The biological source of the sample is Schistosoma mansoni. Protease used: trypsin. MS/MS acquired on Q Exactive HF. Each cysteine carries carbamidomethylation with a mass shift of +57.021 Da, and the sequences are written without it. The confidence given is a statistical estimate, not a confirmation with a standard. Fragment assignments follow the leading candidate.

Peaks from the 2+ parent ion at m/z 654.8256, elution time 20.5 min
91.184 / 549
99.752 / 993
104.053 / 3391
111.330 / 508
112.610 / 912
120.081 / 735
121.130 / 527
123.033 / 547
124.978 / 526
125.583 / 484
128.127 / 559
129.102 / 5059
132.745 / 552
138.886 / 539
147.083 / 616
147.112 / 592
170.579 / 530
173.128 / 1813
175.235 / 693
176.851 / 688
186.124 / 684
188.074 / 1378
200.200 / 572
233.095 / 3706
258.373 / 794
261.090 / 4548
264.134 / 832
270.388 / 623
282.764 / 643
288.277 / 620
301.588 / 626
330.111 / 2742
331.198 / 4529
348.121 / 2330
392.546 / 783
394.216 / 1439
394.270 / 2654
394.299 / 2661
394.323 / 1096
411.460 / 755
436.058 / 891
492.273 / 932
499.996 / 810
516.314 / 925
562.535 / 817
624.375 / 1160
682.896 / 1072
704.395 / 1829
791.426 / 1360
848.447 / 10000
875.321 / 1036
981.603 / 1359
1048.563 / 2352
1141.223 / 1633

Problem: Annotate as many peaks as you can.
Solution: 147.112 (y1 +K); 331.198 (y3 +PS); 516.314 (y5 +GK); 704.395 (y7 +TS); 791.426 (y8 +S); 848.447 (y9 +G); 1048.563 (y11 +SL); 261.090 (b2 +ME); 348.121 (b3 +S); 129.102 (y1-H2O); 330.111 (b3-H2O); 233.095 (a2); 186.124 (int(GK)); 104.053 (Imm-M)

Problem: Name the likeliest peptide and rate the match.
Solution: MESLGSTSGKPSK - 99%

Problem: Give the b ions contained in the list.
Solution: b2 and b3.

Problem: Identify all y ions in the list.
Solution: y1, y3, y5, y7, y8, y9 and y11.